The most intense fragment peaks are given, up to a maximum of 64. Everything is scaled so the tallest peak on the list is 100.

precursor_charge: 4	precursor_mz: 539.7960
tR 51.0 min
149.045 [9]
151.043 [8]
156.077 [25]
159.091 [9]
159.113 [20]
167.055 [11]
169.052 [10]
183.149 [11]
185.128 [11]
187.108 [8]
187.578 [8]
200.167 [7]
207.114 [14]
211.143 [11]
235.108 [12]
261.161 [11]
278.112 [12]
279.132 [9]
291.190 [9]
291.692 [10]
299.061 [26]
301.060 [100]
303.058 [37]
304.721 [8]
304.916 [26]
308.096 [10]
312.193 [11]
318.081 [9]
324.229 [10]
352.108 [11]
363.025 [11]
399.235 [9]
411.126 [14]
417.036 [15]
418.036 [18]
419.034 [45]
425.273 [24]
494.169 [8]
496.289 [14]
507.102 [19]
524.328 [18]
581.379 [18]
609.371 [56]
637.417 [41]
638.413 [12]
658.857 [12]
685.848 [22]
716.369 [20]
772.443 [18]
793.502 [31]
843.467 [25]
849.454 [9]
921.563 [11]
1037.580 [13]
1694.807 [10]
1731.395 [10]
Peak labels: {"156.077": "y1 +H", "524.328": "y4 +VRI", "637.417": "y5 +L", "793.502": "y7 +GV", "921.563": "y8 +Q", "399.235": "b3 +IRE", "496.289": "b4 +P", "609.371": "b5 +I", "772.443": "b6 +Y", "843.467": "b7 +A", "581.379": "a5"}
Interpretation: IREPIYAYNDQGVLVRIH, confident
PTMs: none | Theoretical neutral mass: 2155.1538 Da | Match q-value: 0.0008 | From protein: DUF4794 domain-containing protein (HERILL_LOCUS11952, A0A7R8UYM0) | Protein positions: 270-287 | Residues the ladder does not order: I1-E3, Y8-D10, G12-V13, V15-I17

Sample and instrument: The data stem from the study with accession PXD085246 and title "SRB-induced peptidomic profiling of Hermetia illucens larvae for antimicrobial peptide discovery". The sample originates from Hermetia illucens. The sample: material: whole larvae; time: fifth-instar larvae, 24 h after challenge; treatment: untreated control; extract: 8 M urea lysate, ultrafiltration filtrate (peptides). The peptides were measured without protease digestion. Measured on Q Exactive HF-X (HCD).